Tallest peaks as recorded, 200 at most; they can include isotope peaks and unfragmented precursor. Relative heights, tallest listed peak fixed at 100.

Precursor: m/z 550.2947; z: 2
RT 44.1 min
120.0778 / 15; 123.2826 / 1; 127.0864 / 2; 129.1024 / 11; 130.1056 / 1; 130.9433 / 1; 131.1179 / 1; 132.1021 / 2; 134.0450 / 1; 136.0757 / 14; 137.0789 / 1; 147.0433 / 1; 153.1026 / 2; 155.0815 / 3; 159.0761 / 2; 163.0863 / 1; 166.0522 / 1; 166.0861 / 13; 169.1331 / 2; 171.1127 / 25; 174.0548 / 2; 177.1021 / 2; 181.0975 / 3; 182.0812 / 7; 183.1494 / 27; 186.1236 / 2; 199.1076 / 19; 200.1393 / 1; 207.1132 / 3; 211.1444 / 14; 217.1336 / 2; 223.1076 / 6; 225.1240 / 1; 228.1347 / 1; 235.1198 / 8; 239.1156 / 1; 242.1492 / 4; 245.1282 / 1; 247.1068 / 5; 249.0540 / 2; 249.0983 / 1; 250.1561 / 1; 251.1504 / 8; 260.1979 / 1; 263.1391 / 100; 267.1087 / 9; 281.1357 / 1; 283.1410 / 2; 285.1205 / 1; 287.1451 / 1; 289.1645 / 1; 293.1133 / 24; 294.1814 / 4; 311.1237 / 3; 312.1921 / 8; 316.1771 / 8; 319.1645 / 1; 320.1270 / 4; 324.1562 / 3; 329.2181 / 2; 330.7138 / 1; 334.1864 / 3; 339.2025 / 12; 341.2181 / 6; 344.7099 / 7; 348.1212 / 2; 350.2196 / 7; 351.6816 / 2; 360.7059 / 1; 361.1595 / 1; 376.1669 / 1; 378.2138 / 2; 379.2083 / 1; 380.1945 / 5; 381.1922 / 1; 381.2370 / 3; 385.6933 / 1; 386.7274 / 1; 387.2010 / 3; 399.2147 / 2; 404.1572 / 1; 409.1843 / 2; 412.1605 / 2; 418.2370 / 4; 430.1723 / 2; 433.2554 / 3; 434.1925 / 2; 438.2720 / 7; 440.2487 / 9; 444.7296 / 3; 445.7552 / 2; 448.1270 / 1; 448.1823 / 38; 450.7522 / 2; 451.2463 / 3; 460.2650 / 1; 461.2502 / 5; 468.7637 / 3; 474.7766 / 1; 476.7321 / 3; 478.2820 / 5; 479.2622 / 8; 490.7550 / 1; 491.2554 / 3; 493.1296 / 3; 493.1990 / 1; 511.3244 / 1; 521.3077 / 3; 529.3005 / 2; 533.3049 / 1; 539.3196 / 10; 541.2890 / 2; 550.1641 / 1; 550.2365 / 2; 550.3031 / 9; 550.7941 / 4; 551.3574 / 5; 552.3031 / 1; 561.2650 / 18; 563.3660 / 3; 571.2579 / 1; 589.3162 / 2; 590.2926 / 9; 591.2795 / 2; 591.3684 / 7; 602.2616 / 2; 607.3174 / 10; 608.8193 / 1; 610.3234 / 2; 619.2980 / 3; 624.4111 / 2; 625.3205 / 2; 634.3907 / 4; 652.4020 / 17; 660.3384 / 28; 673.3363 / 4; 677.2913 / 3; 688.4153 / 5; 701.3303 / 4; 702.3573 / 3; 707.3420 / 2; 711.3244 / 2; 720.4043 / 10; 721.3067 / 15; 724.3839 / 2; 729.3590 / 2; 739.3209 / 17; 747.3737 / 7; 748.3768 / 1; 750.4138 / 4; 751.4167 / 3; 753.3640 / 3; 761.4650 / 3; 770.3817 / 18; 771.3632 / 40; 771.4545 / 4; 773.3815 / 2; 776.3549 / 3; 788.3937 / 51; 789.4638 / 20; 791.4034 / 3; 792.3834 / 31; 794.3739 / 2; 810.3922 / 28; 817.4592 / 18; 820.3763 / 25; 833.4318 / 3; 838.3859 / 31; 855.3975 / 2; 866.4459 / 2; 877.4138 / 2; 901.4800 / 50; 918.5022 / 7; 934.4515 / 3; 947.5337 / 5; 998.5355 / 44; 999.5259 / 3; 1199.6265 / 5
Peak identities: y6 (788.3937), y7 (901.4800), y8 (998.5355), y6-NH3 (771.3632), y3 (448.1823), y5 (660.3384), int PI-CO (183.1494), a2 (171.1127), y2-H2O (293.1133), b7 (789.4638), b2 (199.1076), y4 (561.2650), y6-H2O (770.3817), b6 (652.4020), Imm-Y (136.0757), int PI (211.1444), int PIQ (339.2025), b5 (539.3196), int HE (267.1087), b4 (440.2487), int LH (251.1504), int VLHE (479.2622), b3 (312.1921), y1 (182.0812), int PIQV (438.2720), b8 (918.5022), int VLH (350.2196), int IQV (341.2181), int LHE (380.1945), int PIQVL (551.3574), int PIQVLH (688.4153), int IQ (242.1492), b6-H2O (634.3907), b3-H2O (294.1814), b7-H2O (771.4545), y2 (311.1237), a7 (761.4650), b5-H2O (521.3077), y7²⁺ (451.2463), y8-NH3²⁺ (491.2554), b2-H2O (181.0975), precursor-H2O²⁺ (541.2890), a6 (624.4111), y3-H2O (430.1723), b8-H2O²⁺ (450.7522), a5 (511.3244), int QV (228.1347), y4²⁺ (281.1357), int QV-CO (200.1393), y6-H2O²⁺ (385.6933), int HE-H2O (249.0983), int HE-CO (239.1156), Imm-Y iso1 (137.0789)
Best match: TPIQVLHEY (99%)
Modified residues: none | Mass error: +3.5 ppm | Explained intensity: 50% | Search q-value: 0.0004 | From protein: Interferon-inducible double-stranded RNA-dependent protein kinase activator A (PRKRA, O75569) | Position in protein: 34-42 | Taxon: Homo sapiens

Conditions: Sampled organism(s): Homo sapiens. These are peptides measured without any protease digest. Spectrometer: Q Exactive.